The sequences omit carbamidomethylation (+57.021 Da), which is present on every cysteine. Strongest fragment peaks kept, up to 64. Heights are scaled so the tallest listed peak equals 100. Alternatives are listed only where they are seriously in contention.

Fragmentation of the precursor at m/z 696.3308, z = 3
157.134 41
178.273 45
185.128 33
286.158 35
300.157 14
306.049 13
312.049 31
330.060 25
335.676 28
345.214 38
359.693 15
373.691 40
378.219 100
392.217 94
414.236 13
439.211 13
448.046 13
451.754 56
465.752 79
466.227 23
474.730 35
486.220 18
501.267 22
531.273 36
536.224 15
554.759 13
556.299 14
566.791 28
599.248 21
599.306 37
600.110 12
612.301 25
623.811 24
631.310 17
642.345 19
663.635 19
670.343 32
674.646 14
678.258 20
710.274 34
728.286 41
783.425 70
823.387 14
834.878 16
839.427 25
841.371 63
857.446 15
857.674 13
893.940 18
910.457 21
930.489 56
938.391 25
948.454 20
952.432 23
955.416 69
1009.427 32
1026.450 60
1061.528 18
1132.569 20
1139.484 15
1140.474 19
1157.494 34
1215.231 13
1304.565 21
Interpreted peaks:
345.21,y3 +PTK
599.25,y5 +SS[+79.9663]
728.29,y6 +E
841.37,y7 +L
955.42,y8 +N
1026.45,y9 +A
1157.49,y10 +M
1304.57,y11 +F
834.88,y14^2 +HNI
185.13,b2 +LA
556.30,b5 +PHH
670.34,b6 +N
335.68,b6^2
783.43,b7 +I
392.22,b7^2
930.49,b8 +F
465.75,b8^2
1061.53,b9 +M
531.27,b9^2
1132.57,b10 +A
566.79,b10^2
623.81,b11^2 +N
414.24,y4-98
501.27,y5-98
710.27,y6-18
857.45,y8-98
938.39,y8-17
1009.43,y9-17
1139.48,y10-18
1140.47,y10-17
157.13,a2
642.35,a6
486.22,int. PHHN
599.31,int. PHHNI
ID: LAPHHNIFMANLESS[+79.9663]PTK
Posterior probability: 95%
Modifications: phosphorylation on S15
Chemical formula: C89H140N25O29PS
Calculated monoisotopic mass: 2085.9707 Da
Intensity explained: 62%
Bond coverage: 12 of 17
Precursor neutral mass: 2085.971 Da
Stretches of unproven order: L1-A2, P3-H4, S14-S15, P16-K18

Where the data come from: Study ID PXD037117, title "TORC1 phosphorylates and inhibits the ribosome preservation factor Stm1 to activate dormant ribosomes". The study covers Saccharomyces cerevisiae and Homo sapiens. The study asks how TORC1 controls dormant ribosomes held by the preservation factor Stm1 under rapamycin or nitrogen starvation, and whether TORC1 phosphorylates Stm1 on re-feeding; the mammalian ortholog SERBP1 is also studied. Sample details: extract: phosphopeptides (Fe(III)-IMAC enrichment). The instrument used was Orbitrap Fusion Lumos.